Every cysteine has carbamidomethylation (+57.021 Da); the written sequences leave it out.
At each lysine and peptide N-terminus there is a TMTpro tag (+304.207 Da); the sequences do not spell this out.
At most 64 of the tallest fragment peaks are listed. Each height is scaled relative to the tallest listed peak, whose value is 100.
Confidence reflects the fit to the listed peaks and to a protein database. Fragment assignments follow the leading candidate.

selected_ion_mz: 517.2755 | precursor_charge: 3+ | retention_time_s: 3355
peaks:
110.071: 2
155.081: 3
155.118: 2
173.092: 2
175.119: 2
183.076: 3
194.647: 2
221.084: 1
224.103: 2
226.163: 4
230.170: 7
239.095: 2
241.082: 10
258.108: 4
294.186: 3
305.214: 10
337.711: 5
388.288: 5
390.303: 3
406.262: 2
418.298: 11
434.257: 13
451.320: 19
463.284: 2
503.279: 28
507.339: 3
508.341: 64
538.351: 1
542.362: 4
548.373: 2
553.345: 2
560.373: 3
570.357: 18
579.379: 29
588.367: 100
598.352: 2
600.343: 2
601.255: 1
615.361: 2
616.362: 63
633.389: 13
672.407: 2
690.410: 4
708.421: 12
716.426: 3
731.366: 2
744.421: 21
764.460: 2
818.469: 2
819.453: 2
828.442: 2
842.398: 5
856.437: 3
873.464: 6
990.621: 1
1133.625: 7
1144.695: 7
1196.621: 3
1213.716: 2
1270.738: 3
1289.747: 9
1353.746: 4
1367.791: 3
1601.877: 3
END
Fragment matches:
226.163 y1^2+
258.108 internal-QE
305.214 intact tag
406.262 a1
434.257 b1
451.320 y1
503.279 b2-H3PO4
508.341 y2
579.379 y3
601.255 b2
616.362 b3-H3PO4
690.410 y4-H2O
708.421 y4
744.421 b4-H3PO4
818.469 y5-H2O
819.453 y5-NH3
842.398 b4
873.464 b5-H3PO4
Candidate sequences:
  ES[Phospho]LQEAGK [0.99]
Mods: phosphorylation on S2 | Chemical formula: C51[13C]14H111N12[15N]4O24P | Monoisotopic mass: 1548.8046 Da | Precursor error: +0.1 ppm | Matched intensity: 52% | Backbone bonds with an ion: 6 of 7 | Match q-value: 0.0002 | From protein: Monocarboxylate transporter 1 (Slc16a1, P53986) | Organism: Mus musculus | Order not fixed by the main ion series: L3-Q4

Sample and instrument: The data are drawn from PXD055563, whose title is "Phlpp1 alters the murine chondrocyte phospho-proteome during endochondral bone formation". Sample species: Mus musculus. Sample details: material: chondrocytes; extract: phosphopeptide enriched (Fe-NTA); fraction: 11. The protein sample was treated with trypsin for digestion. What were the spectra measured on? Orbitrap Fusion Lumos.